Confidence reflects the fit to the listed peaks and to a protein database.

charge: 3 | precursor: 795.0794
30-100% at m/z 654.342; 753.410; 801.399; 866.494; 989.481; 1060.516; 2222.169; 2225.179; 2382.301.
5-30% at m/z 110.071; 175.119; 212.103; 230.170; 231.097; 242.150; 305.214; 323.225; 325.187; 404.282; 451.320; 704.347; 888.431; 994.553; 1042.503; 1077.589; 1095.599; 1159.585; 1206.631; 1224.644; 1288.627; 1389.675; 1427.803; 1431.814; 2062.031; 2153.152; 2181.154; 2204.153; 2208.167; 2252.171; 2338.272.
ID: (+304.21)-EGYVLQTEVATSPSGAWQR
Reliability: 0.99
Theoretical neutral mass: 2382.2140 Da; Error: +1.0 ppm; Share of listed intensity explained: 57%; Backbone bonds with an ion: 12 of 18; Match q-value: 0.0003; Order not fixed by the main ion series: E1-Y3, S14-Q18
Fragment ions:
- 175.119: y1+
- 231.097: int(TE)
- 242.150: int(LQ)
- 305.214: intact tag
- 654.342: b3+
- 704.347: y6+
- 753.410: b4+
- 801.399: y7+
- 866.494: b5+
- 888.431: y8+
- 989.481: y9+
- 994.553: b6+
- 1042.503: y10-H2O+
- 1060.516: y10+
- 1077.589: b7-H2O+
- 1095.599: b7+
- 1159.585: y11+
- 1206.631: b8-H2O+
- 1224.644: b8+
- 1288.627: y12+
- 1389.675: y13+

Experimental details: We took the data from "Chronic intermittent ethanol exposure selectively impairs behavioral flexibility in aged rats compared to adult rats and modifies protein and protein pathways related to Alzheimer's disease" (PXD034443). Organism of origin: Rattus norvegicus. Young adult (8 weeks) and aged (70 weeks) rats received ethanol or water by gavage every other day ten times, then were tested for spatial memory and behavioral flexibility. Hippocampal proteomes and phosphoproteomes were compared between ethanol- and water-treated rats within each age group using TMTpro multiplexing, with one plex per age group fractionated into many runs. Sample conditions: material: hippocampus; time: aged (70 weeks old at start); tmt mix: ethanol gavage and water gavage rats; fraction: 20. Enzyme: trypsin. Data were collected on Q Exactive HF.